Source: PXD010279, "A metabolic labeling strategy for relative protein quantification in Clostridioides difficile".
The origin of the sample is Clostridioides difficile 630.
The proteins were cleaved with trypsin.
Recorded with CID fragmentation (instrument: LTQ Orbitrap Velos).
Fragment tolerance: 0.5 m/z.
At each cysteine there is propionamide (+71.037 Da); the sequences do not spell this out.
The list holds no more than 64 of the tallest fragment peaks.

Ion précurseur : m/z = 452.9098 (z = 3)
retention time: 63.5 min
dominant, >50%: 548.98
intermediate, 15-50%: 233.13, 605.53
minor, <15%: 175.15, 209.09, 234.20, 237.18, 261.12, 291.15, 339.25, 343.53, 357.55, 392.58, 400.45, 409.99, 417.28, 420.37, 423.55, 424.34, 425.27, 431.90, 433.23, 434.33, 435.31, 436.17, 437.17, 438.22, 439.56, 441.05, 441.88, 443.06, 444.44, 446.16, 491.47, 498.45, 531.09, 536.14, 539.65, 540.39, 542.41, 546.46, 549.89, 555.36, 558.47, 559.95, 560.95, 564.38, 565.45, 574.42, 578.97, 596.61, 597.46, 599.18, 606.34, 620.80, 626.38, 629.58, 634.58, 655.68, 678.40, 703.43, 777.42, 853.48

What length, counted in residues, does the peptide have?
The peptide is 12 residues long.

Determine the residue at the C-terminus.
Lysine (K).

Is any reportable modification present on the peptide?
None to report.

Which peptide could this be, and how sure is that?
1. FLDKLNSTFGSK - 0.99

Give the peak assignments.
438.22 is y4+, 626.38 is y6+, 491.47 is y9++, 548.98 is y10++, 605.53 is y11++, 261.12 is b2+, 233.13 is a2+

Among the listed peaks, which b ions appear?
b2.

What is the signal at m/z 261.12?
What appears at m/z 261.12 is b2+, namely the first 2 residues (FL), charge 1+.